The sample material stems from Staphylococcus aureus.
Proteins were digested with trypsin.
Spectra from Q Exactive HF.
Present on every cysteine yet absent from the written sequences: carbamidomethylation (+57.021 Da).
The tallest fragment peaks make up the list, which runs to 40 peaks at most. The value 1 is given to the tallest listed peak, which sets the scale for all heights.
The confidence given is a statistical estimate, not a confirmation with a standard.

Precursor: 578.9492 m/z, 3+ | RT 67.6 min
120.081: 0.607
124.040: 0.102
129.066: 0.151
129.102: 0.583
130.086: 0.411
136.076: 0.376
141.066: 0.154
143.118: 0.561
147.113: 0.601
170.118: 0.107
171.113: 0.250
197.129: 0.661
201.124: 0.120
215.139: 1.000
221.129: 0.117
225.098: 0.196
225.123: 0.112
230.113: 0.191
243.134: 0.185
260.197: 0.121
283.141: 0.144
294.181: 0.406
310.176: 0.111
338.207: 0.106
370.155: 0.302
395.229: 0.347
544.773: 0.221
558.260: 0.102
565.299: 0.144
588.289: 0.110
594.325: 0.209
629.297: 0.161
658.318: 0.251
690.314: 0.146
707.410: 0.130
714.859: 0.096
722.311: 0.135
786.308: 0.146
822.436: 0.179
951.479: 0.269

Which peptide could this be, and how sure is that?
ELLGM(+15.99)SHEDIAQTFK (high, 99%)

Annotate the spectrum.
{"147.113": "y1", "294.181": "y2", "395.229": "y3", "594.325": "y5", "707.410": "y6", "822.436": "y7", "951.479": "y8", "544.773": "y9 2+", "588.289": "y10 2+", "690.314": "y12 2+", "243.134": "b2", "129.102": "y1-H2O", "130.086": "y1-NH3", "658.318": "y12-CH4SO 2+", "225.123": "b2-H2O", "338.207": "b3-H2O", "629.297": "b6-H2O", "215.139": "a2", "143.118": "internal-LG-CO", "171.113": "internal-LG", "225.098": "internal-SH", "230.113": "internal-QT", "120.081": "Imm-F"}

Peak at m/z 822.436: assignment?
The identity of the m/z 822.436 peak is y7: the last 7 residues (DIAQTFK), charge 1+.

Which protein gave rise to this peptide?
6-phosphogluconate dehydrogenase, decarboxylating (gnd, Q931R3), residues 205 to 219.

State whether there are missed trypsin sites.
There are none.

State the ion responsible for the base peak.
mz=215.139; ion=a2; description=the first 2 residues (EL), charge 1+, minus CO